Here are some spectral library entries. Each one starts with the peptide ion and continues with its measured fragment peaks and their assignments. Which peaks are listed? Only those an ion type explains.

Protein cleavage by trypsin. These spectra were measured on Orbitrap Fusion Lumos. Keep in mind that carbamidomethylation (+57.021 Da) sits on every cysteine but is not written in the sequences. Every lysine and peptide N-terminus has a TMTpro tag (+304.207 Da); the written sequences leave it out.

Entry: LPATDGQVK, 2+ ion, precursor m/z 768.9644
```
305.2146=18% (cleaved tag)
390.3031=32% (a1)
418.2981=100% (b1)
451.3187=35% (y1)
550.3859=12% (y2)
560.3198=7% (y8++)
586.3867=6% (b3)
678.4463=6% (y3)
687.4334=9% (b4)
735.4674=54% (y4)
802.4606=18% (b5)
850.4950=20% (y5)
951.5422=15% (y6)
1086.6040=7% (b8)
1101.6217=10% (y8-H2O)
1119.6311=56% (y8)
```
Probability correct: 99%

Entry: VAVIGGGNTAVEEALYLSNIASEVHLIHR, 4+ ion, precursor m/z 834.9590
```
175.1185=9% (y1)
312.1771=21% (y2)
330.1272=11% (int. EEA)
404.2822=14% (b1)
425.2607=17% (y3)
475.3187=39% (b2)
574.3868=100% (b3)
675.4027=20% (y5)
687.4706=55% (b4)
688.3764=12% (y12++)
744.4914=23% (b5)
774.4711=13% (y6)
801.5143=14% (b6)
826.4464=11% (y14++)
826.9484=15% (y14++ M+1)
858.5348=17% (b7)
972.5784=9% (b8)
990.5458=23% (y8)
1061.5829=39% (y9)
1288.7102=11% (y11)
1375.7434=28% (y12)
1376.7438=31% (y12 M+1)
1488.8275=12% (y13)
1489.8304=18% (y13 M+1)
1651.8929=9% (y14)
```
Probability correct: 99%